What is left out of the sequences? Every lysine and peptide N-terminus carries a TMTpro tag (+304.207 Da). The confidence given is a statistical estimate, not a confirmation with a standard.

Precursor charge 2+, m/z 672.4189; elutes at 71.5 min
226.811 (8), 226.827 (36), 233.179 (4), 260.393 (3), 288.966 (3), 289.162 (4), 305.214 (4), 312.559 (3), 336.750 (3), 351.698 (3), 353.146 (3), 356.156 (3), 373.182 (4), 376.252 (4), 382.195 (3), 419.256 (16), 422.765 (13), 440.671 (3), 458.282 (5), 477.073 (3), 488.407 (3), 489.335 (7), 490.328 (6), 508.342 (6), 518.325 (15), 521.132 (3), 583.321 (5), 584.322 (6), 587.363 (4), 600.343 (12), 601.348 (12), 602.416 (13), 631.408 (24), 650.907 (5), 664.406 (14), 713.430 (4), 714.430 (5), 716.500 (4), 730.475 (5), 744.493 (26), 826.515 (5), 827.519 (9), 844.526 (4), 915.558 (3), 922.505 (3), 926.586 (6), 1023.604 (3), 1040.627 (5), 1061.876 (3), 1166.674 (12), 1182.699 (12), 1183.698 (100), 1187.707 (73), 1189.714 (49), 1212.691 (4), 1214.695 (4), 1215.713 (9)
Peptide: NVLLPLTNR
Probability correct: 99%
Formula: C54[13C]7H107N15[15N]2O16 | Calculated mass: 1342.8257 Da | Precursor error: -1.8 ppm | Bonds covered: 5 of 8 | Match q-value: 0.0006 | Precursor neutral mass: 1342.823 Da
Fragment annotation:
289.162  y2
305.214  tag ion
373.182  y3-NH3
419.256  b1
490.328  a2
518.325  b2
583.321  y5-NH3
600.343  y5
631.408  b3
713.430  y6
716.500  a4
744.493  b4
826.515  y7

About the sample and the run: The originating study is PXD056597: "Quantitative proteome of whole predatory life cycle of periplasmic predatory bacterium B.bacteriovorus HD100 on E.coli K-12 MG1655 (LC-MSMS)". The sample was sourced from Bdellovibrio bacteriovorus HD100. The sample: strain: HD100 and K-12 MG1655; material: cell pellet; genotype: wild type; medium: Ca/HEPES buffer. Protein digestion was performed with trypsin. Analysis was carried out on Orbitrap Fusion Lumos.